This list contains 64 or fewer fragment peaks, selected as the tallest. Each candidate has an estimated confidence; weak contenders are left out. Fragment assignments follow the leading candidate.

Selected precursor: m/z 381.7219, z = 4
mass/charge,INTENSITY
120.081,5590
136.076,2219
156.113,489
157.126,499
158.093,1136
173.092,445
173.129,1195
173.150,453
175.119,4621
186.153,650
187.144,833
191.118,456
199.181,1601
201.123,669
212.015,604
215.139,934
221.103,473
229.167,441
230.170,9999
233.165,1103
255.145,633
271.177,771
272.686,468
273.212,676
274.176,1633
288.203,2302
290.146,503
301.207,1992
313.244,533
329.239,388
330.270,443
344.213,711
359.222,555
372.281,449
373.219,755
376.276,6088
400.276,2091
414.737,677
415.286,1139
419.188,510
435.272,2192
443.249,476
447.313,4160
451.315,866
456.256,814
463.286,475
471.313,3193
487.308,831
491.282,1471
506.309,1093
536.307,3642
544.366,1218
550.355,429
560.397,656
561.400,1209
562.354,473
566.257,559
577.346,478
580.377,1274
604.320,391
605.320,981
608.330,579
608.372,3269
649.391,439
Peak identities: 175.12 y1 +R; 288.20 y2 +I; 435.27 y3 +F; 506.31 y4 +A; 577.35 y5 +A; 301.21 b1 +(tmt)-A; 400.28 b2 +V; 471.31 b3 +A; 608.37 b4 +H; 373.22 b5 2+ +H; 158.09 y1-NH3; 271.18 y2-NH3; 414.74 b6-H2O 2+; 273.21 a1; 372.28 a2; 580.38 a4; 120.08 immonium F; 230.17 intact tag
Interpretation: (tmt)-AVAHHTTAAFIR
Probability correct: 99%
Intensity explained: 48%; Species: Mus musculus; Neutral mass: 1522.858 Da

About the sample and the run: The sample derives from Mus musculus. The sample: material: liver. The protein sample was treated with trypsin for digestion. The instrument was Q Exactive HF.